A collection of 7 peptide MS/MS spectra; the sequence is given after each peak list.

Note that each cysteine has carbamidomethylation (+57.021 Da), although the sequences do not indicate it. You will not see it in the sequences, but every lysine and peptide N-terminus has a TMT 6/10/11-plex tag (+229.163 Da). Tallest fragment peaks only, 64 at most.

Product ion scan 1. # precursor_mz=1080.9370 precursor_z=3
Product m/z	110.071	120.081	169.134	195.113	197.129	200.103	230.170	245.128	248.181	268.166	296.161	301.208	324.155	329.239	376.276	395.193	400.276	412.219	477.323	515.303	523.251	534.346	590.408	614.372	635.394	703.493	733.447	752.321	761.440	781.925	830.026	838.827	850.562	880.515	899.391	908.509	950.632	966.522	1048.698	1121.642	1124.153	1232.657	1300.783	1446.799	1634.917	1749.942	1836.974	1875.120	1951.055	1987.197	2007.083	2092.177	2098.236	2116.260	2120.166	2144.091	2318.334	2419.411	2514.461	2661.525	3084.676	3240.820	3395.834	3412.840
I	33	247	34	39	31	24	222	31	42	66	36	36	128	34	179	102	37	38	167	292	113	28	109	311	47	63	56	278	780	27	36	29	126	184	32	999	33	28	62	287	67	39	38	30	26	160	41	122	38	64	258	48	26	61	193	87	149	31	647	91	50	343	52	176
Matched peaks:
3240.820,parent
1121.642,y8
2007.083,b15
120.081,imm(F)
230.170,tag ion
2120.166,b16
376.276,y1
1749.942,b12
2092.177,a16
635.394,y4
1836.974,b13
329.239,b1
966.522,b14-H2O++
534.346,y3
1634.917,b11
Putative peptide: VVDNTTAKEFADSLGIPFLETSAK
Est. probability: 90%
Not ruled out: none
Backbone bonds with an ion: 9 of 23

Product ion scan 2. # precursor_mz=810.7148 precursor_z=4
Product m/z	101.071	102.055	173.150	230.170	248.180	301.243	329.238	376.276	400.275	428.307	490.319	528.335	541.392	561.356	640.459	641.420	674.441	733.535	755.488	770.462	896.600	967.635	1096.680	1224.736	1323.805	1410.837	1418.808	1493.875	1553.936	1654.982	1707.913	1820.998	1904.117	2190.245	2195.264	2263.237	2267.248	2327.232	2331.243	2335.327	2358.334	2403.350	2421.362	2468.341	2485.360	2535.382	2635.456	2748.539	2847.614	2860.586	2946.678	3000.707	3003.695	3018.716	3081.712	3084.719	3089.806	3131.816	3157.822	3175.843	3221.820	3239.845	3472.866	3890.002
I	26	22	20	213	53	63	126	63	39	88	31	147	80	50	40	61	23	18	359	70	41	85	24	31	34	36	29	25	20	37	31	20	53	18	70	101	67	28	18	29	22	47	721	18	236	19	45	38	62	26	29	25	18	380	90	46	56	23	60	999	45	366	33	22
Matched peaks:
2421.362,y15-CH4SO
3239.845,parent
755.488,b5
2485.360,y15
230.170,tag ion
329.238,b1
428.307,b2
967.635,y4
541.392,b3
2195.264,y13-CH4SO
301.243,a1
376.276,y1
2847.614,y19-CH4SO
2635.456,y17-CH4SO
896.600,y3
640.459,b4
2748.539,y18-CH4SO
1410.837,y8
1323.805,y7
1224.736,y6
2327.232,b17-NH3
101.071,imm(Q)
1493.875,y9-CH4SO
1096.680,y5
102.055,imm(E)
1553.936,b10
733.535,y2
2468.341,y15-NH3
Putative peptide: VVIVDPETNKEM(+15.99)SVQEAYKK
Est. probability: 99%
Not ruled out: none
Backbone bonds with an ion: 14 of 19

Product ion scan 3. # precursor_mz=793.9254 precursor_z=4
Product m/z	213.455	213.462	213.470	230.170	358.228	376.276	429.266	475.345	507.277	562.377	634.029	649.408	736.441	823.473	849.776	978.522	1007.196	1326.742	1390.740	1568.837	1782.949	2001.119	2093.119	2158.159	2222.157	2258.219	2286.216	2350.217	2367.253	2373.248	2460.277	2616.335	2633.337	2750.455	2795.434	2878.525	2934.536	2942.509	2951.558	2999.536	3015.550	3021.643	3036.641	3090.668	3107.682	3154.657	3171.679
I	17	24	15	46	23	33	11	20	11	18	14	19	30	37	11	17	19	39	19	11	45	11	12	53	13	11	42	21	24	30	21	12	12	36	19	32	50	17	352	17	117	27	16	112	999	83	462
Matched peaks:
2158.159,b13-CH4SO
230.170,tag ion
1782.949,y12
2286.216,b14-CH4SO
1326.742,b8-CH4SO
823.473,y6
376.276,y1
2373.248,b15-CH4SO
736.441,y5
358.228,b1
2350.217,b14
2460.277,b16-CH4SO
475.345,y2
1390.740,b8
649.408,y4
562.377,y3
2222.157,b13
2093.119,b12
429.266,b2
Putative peptide: QAVEM(+15.99)KNDKSEEEQSSSSVK
Est. probability: 90%
Not ruled out: none
Backbone bonds with an ion: 11 of 19

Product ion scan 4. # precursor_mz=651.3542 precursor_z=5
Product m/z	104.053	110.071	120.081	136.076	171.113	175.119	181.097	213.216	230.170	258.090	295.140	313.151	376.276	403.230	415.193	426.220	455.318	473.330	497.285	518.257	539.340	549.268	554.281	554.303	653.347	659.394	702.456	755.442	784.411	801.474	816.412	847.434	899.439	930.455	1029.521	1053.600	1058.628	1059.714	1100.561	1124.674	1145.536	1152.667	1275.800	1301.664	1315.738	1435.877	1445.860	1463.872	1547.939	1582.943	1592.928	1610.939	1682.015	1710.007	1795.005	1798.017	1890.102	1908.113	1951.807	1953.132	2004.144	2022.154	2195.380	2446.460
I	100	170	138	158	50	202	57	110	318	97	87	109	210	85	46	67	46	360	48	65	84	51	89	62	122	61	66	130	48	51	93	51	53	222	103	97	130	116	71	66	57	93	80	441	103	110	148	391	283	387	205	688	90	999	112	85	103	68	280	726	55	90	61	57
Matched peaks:
1710.007,b9
1610.939,b8
1463.872,b7
1582.943,a8
230.170,tag ion
930.455,y7
1592.928,b8-H2O
175.119,y1
110.071,imm(H)
136.076,imm(Y)
1445.860,b7-H2O
120.081,imm(F)
653.347,y5
1059.714,b3
1435.877,a7
313.151,internal PTN
1029.521,y8
1890.102,b11-H2O
104.053,imm(M)
816.412,y6
1682.015,a9
2022.154,b12
554.281,y4
295.140,internal PTN-H2O
1275.800,b5
1100.561,y9
1908.113,b11
426.220,y3
2004.144,b12-H2O
171.113,internal AV
Putative peptide: KKDSETSFVPTNMAVNYVQHNR
Est. probability: 99%
Not ruled out: none
Backbone bonds with an ion: 15 of 21

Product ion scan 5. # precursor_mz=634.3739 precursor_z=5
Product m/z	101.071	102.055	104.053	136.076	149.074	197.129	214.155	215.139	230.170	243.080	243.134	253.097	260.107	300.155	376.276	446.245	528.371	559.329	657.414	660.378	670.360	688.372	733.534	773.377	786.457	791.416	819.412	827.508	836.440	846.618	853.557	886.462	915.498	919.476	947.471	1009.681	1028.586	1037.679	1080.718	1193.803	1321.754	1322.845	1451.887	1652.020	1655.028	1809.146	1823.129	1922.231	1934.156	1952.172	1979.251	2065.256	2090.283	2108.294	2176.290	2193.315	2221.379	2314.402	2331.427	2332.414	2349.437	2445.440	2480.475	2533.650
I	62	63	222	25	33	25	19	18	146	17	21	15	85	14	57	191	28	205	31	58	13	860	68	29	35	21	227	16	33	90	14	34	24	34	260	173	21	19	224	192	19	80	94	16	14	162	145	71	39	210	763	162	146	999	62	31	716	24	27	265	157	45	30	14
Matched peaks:
2108.294,y12
688.372,b4
1979.251,y11
2221.379,y13
2332.414,y14-NH3
947.471,b6
819.412,b5
1080.718,y5
104.053,imm(M)
559.329,b3
1193.803,y6
446.245,b2
1009.681,y4
1809.146,y9
2349.437,y14
2090.283,y12-H2O
230.170,tag ion
1451.887,y8
846.618,y3
260.107,internal MQ
1322.845,y7
1922.231,y10
733.534,y2
102.055,imm(E)
101.071,imm(Q)
660.378,a4
376.276,y1
919.476,a6
657.414,internal EGLK
2480.475,y15
528.371,internal GLK
2331.427,y14-H2O
136.076,imm(Y)
791.416,a5
243.134,internal LE
215.139,internal LE-CO
300.155,internal IEG
670.360,b4-H2O
Putative peptide: TDLEMQIEGLKEELAYLKK
Est. probability: 99%
Not ruled out: none
Backbone bonds with an ion: 17 of 18

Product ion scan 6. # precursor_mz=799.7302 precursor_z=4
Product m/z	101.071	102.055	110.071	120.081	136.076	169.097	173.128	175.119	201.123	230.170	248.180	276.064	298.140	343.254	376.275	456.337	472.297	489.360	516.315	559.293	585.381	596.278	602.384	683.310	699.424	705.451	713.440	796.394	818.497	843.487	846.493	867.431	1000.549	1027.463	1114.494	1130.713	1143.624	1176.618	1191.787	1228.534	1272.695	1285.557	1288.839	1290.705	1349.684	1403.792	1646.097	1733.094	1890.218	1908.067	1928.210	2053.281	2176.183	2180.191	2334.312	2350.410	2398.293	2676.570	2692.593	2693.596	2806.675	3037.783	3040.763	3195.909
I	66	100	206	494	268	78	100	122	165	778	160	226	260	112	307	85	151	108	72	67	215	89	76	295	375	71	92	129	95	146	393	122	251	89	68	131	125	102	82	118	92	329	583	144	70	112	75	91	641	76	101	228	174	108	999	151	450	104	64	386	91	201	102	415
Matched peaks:
230.170,tag ion
1890.218,y10
1288.839,y7
120.081,imm(F)
3195.909,parent
846.493,b5
699.424,b4
376.275,y1
136.076,imm(Y)
298.140,internal PAE
2053.281,y11
585.381,b3
2350.410,y14
472.297,b2
1143.624,b8
343.254,b1
102.055,imm(E)
818.497,a5
1191.787,y6
602.384,internal PFK
1908.067,b12
1646.097,y8
Putative peptide: IEINFPAEYPFKPPKITFK
Est. probability: 99%
Not ruled out: none
Backbone bonds with an ion: 11 of 18

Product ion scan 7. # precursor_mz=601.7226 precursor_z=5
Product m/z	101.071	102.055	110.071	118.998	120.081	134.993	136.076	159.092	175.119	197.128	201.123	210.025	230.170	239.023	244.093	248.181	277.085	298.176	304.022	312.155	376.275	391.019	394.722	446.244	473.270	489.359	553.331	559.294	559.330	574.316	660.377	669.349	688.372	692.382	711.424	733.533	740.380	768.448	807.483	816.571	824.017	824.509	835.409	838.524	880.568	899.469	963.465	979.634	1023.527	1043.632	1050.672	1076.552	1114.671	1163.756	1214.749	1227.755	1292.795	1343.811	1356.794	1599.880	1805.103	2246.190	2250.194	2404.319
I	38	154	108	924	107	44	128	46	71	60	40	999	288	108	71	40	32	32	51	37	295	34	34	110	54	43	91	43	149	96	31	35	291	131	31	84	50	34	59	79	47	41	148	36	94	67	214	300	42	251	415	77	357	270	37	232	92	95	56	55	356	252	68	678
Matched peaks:
1050.672,y5-CH4SO
1114.671,y5
979.634,y4-CH4SO
376.275,y1
688.372,b4
230.170,tag ion
1163.756,y6-CH4SO
1043.632,y4
1227.755,y6
963.465,b6
102.055,imm(E)
559.330,b3
835.409,b5
136.076,imm(Y)
446.244,b2
880.568,y3
1292.795,y7-CH4SO
733.533,y2
816.571,y3-CH4SO
1076.552,b7
899.469,b6-CH4SO
1356.794,y7
1599.880,y9
101.071,imm(Q)
660.377,a4
Putative peptide: TDLEM(+15.99)QIESLNEELAYM(+15.99)KK
Est. probability: 99%
Not ruled out: none
Backbone bonds with an ion: 14 of 18

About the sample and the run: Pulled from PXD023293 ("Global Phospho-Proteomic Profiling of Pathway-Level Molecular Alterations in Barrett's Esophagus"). In terms of species, the sample is from Homo sapiens. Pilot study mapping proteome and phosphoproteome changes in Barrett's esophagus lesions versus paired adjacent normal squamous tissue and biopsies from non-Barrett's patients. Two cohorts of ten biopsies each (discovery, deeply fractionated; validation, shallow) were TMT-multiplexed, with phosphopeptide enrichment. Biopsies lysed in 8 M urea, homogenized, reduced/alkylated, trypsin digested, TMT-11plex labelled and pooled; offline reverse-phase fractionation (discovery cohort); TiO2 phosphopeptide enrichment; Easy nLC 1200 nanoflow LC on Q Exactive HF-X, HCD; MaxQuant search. For digestion, trypsin was used. Instrument for these spectra: Q Exactive HF-X. Multiply charged fragments may be listed at their singly charged m/z, since the data were charge-deconvoluted.